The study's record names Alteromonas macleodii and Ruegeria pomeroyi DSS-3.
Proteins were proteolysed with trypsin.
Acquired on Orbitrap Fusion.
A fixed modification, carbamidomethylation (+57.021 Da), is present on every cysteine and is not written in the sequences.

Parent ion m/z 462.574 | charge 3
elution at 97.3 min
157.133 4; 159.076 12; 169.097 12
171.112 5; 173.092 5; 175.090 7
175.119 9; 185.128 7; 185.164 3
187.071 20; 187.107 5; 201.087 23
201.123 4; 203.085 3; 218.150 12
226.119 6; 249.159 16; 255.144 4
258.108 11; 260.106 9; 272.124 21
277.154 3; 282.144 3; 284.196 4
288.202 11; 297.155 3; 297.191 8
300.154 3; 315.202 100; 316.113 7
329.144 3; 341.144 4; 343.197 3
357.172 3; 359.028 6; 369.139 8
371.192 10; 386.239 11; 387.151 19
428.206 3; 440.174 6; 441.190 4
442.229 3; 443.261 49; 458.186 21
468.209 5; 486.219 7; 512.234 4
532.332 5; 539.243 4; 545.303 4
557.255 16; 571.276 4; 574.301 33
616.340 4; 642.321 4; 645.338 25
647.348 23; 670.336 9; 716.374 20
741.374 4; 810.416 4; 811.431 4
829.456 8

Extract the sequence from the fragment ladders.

Precursor neutral mass is 1384.700 Da (m/z 462.574, charge state 3+).

y series (read from the C-terminus; start 19.018, water plus a proton):
y2 218.150: +199.132 = a gap that fits A + K (order open)
y3 315.202: +97.052 = P
y4 386.239: +71.037 = A
y5 443.261: +57.022 = G
y6 574.301: +131.040 = M
y7 645.338: +71.037 = A
y8 716.374: +71.036 = A
y9 829.456: +113.082 = L/I
What remains between the final y ion and the whole peptide (MH+)? 556.25 = an unresolved gap

b-ion ladder, read starting at the N-terminus, from a single proton (1.007):
b? 187.071: +186.064 = a gap that fits W, or A + D, or E + G (order open)
b? 258.108: +71.037 = A
b? 387.151: +129.043 = E
b? 458.186: +71.035 = A
b? 557.255: +99.069 = V
b? 670.336: +113.081 = L/I
b? 741.374: +71.038 = A

Reading, N- to C-terminus: [186.064 Da]AEAVLAAMGAP[199.132 Da] (unresolved stretches are given as masses). I and L are not distinguished.

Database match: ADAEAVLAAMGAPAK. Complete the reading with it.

186.064: AD, 186.064 by calculation
199.132: AK, 199.132 by calculation
Total: 1384.702 Da calculated, 1384.700 Da from the precursor.

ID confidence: secure
Marked peaks: 315.20 [y3], 443.26 [y5], 574.30 [y6], 645.34 [y7], 201.09 [AE internal], 458.19 [b5], 272.12 [AEA internal], 187.07 [b2], 716.37 [y8], 387.15 [b4], 557.26 [b6], 218.15 [y2], 169.10 [AP internal], 159.08 [a2], 386.24 [y4], 258.11 [b3], 371.19 [AEAV internal], 260.11 [AMG internal], 670.34 [b7], 369.14 [b4-H2O], 829.46 [y9], 297.19 [y3-H2O], 175.09 [AM-CO internal], 316.11 [DAE internal], 185.13 [LA internal], 226.12 [GAP internal], 440.17 [b5-H2O], 173.09 [AE-CO internal], 171.11 [AV internal], 157.13 [LA-CO internal], 539.24 [b6-H2O], 284.20 [AVL internal], 201.12 [y2-NH3], 741.37 [b8], 297.16 [GAPA internal], 300.15 [EAV internal], 203.09 [AM internal], 282.14 [EAV-H2O internal]